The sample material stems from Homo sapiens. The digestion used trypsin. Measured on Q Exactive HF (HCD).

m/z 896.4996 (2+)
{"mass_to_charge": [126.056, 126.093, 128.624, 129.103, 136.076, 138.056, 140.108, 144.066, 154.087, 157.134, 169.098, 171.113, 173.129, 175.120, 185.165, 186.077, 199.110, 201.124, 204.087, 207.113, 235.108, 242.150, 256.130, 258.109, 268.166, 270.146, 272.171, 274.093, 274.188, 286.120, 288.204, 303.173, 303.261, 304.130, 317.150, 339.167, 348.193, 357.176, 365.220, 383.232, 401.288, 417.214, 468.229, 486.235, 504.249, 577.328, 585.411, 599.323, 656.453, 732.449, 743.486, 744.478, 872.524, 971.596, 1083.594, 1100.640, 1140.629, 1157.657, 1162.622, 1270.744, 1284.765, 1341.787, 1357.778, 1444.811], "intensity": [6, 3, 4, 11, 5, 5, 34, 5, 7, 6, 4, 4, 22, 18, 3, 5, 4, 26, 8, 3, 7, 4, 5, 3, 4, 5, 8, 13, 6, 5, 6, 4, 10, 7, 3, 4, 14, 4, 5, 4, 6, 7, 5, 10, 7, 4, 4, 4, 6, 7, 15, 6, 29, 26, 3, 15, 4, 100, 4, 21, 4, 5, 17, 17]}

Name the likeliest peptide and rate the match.
- SLFSSIGEVESAK[Propionyl]LIR - 90%

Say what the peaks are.
171.11 → internal IG
173.13 → a2
175.12 → y1
201.12 → b2
207.11 → internal FS-CO
235.11 → internal FS
288.20 → y2
348.19 → b3
401.29 → y3
417.21 → b4-H2O
504.25 → b5-H2O
585.41 → y4
656.45 → y5
743.49 → y6
872.52 → y7
971.60 → y8
1100.64 → y9
1140.63 → y10-NH3
1157.66 → y10
1270.74 → y11
1357.78 → y12
1444.81 → y13

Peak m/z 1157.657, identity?
Peak at m/z 1157.657, assigned y10: the last 10 residues (GEVESAKLIR), charge 1+.

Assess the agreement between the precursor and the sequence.
A theoretical m/z of 896.4962 puts the error at +3.8 ppm.